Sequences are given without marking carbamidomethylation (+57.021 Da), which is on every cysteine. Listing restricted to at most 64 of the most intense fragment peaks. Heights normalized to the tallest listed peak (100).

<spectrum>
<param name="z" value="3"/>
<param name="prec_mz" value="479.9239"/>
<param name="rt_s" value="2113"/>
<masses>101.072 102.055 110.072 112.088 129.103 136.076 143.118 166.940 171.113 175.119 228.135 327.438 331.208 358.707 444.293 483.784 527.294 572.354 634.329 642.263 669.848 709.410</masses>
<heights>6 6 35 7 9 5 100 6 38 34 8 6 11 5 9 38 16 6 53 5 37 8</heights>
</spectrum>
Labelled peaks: 101.072: imm Q, 102.055: imm E, 110.072: imm H, 112.088: imm R-NH3, 143.118: a2, 171.113: b2, 175.119: y1, 228.135: b3, 331.208: y3, 444.293: y4, 483.784: y8++, 572.354: y5, 634.329: y11++, 669.848: y12++, 709.410: y6
Leading candidate: VAGEDTRHQIGVR
Posterior probability: 0.99
Formula: C59H100N22O20 | Calculated monoisotopic mass: 1436.7484 Da | Mass error: +1.0 ppm | Share of listed intensity explained: 89% | Bonds covered: 9 of 12 | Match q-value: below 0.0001 | Protein's organism: Leishmania tarentolae

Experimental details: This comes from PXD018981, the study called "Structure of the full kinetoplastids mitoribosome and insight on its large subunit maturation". The study's record names Leishmania tarentolae and Trypanosoma cruzi cruzi. Cryo-EM study of mitoribosomes purified from the kinetoplastid parasites Leishmania tarentolae and Trypanosoma cruzi. Proteomics of the purified mitoribosome samples identifies their protein composition. The two species are analysed separately, without a treatment comparison. Digestion: trypsin. The instrument in this experiment was Q Exactive; ions were fragmented by HCD.